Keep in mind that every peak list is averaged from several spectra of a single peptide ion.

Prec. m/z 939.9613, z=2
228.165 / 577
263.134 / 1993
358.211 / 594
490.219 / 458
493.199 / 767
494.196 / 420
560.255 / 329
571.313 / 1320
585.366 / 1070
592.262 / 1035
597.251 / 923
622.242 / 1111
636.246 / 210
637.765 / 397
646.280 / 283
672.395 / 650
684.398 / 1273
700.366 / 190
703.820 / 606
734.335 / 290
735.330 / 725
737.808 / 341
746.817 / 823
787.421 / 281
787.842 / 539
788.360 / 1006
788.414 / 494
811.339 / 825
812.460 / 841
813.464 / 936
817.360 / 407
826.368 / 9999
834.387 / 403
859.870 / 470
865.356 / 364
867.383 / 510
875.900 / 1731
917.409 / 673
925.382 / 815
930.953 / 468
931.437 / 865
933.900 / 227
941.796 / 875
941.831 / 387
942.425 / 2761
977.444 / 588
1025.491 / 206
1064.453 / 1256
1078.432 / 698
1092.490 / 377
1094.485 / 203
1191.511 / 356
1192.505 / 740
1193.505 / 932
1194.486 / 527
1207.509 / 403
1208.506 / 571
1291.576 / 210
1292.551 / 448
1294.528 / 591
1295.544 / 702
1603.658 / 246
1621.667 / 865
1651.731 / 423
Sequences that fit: {"KVPFLSDDLEIEC(+57.02)EGK": "50%", "KVPFISDDLEIEC(+57.02)EGK": "50%"}
Matched peaks, taking the likeliest candidate: 493.199 y4 | 622.242 y5 | 735.330 y6 | 977.444 y8 | 1207.509 y10 | 1294.528 y11 | 1651.731 y14 | 826.368 y14^2 | 875.900 y15^2 | 228.165 b2 | 585.366 b5 | 672.395 b6 | 787.421 b7 | 817.360 y14-H2O^2 | 867.383 y15-NH3^2 | 930.953 precursor-H2O^2 | 931.437 precursor-NH3^2 | 358.211 int. PFL | 560.255 int. PFLSD | 494.196 y4 M+1 | 1208.506 y10 M+1 | 1295.544 y11 M+1

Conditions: Sample species: Zea mays. The method of fragmentation was CID.